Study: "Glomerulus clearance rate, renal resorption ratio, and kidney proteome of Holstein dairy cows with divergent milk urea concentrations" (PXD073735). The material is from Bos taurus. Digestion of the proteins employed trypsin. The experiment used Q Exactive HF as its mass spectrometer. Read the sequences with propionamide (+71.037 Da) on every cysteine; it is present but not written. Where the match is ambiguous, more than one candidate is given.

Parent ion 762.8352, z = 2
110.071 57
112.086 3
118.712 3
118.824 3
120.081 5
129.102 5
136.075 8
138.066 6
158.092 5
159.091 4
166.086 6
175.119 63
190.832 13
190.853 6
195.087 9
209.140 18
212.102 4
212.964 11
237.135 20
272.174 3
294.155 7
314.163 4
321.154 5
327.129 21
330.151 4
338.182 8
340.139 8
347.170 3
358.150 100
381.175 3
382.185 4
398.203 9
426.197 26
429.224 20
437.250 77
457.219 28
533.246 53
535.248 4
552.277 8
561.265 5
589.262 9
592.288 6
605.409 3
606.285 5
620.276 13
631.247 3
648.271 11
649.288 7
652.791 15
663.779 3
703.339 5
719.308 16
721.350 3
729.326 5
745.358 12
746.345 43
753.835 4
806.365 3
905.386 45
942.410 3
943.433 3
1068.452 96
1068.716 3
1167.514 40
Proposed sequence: YGHVYWADWGDR
Match confidence: 0.99
Elemental formula: C72H89N19O19
Error: -1.5 ppm
Intensity explained: 66%
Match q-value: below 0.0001
From protein: Low-density lipoprotein receptor-related protein 2 (LRP2, F1N6H1)
Location: 3328-3339
Protein's organism: Bos taurus
Measured neutral mass: 1523.656 Da
Stretches of unproven order: Y1-G2, G10-D11
Annotation:
110.071 57 immonium H
112.086 3 immonium R-NH3
118.712 3 unassigned
118.824 3 unassigned
120.081 5 unassigned
129.102 5 unassigned
136.075 8 immonium Y
138.066 6 unassigned
158.092 5 y1-NH3
159.091 4 immonium W
166.086 6 unassigned
175.119 63 y1
190.832 13 unassigned
190.853 6 unassigned
195.087 9 internal GH
209.140 18 internal HV-CO
212.102 4 unassigned
212.964 11 unassigned
237.135 20 internal HV
272.174 3 unassigned
294.155 7 internal GHV
314.163 4 unassigned
321.154 5 unassigned
327.129 21 unassigned
330.151 4 a3
338.182 8 unassigned
340.139 8 b3-H2O
347.170 3 y3
358.150 100 b3
381.175 3 unassigned
382.185 4 unassigned
398.203 9 unassigned
426.197 26 unassigned
429.224 20 a4
437.250 77 unassigned
457.219 28 b4
533.246 53 y4
535.248 4 unassigned
552.277 8 unassigned
561.265 5 unassigned
589.262 9 unassigned
592.288 6 a5
605.409 3 unassigned
606.285 5 unassigned
620.276 13 b5
631.247 3 y5-NH3
648.271 11 y5
649.288 7 unassigned
652.791 15 y10++
663.779 3 unassigned
703.339 5 unassigned
719.308 16 y6
721.350 3 unassigned
729.326 5 unassigned
745.358 12 unassigned
746.345 43 unassigned
753.835 4 prec-H2O++
806.365 3 b6
905.386 45 y7
942.410 3 unassigned
943.433 3 unassigned
1068.452 96 y8
1068.716 3 unassigned
1167.514 40 y9